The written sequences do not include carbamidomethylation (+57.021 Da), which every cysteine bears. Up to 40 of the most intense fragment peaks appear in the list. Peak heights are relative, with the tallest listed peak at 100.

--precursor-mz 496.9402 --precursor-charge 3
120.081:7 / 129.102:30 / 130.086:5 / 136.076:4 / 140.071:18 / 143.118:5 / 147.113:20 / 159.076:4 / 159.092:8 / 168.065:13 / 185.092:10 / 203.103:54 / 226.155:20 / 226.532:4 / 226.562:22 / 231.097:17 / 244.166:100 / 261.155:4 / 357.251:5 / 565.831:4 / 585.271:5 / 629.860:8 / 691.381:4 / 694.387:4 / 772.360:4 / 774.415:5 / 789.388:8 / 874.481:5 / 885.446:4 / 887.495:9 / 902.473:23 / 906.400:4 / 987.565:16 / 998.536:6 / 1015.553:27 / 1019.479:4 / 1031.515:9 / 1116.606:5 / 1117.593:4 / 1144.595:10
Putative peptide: TEQFDREIIIPK 99%
Modified residues: none
Monoisotopic mass: 1487.7984 Da
Explained intensity: 55%
Protein: Glucose-6-phosphate isomerase (pgi, H9UDI4)
Position in protein: 331-342
Measured neutral mass: 1487.799 Da
Annotated peaks:
120.081:7 immonium F / 129.102:30 y1-H2O / 130.086:5 y1-NH3 / 136.076:4 ? / 140.071:18 ? / 143.118:5 ? / 147.113:20 y1 / 159.076:4 ? / 159.092:8 ? / 168.065:13 ? / 185.092:10 ? / 203.103:54 a2 / 226.155:20 y2-H2O / 226.532:4 ? / 226.562:22 ? / 231.097:17 b2 / 244.166:100 y2 / 261.155:4 ? / 357.251:5 y3 / 565.831:4 y9 2+ / 585.271:5 ? / 629.860:8 y10 2+ / 691.381:4 ? / 694.387:4 y11 2+ / 772.360:4 ? / 774.415:5 ? / 789.388:8 ? / 874.481:5 ? / 885.446:4 ? / 887.495:9 ? / 902.473:23 ? / 906.400:4 b7 / 987.565:16 ? / 998.536:6 ? / 1015.553:27 ? / 1019.479:4 b8 / 1031.515:9 ? / 1116.606:5 ? / 1117.593:4 ? / 1144.595:10 ?

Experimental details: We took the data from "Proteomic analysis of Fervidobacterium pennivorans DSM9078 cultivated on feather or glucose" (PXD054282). The sample analysed here came from Fervidobacterium pennivorans DSM 9078. The study asks which enzymes the thermophilic anaerobe Fervidobacterium pennivorans DSM 9078 uses to degrade chicken feather keratin. Cells were grown with feather or glucose as the sole carbon source, and both the cellular proteome and the exoproteome were analysed by label-free shotgun proteomics. Protein digestion was performed with trypsin. MS used: Orbitrap Exploris 480.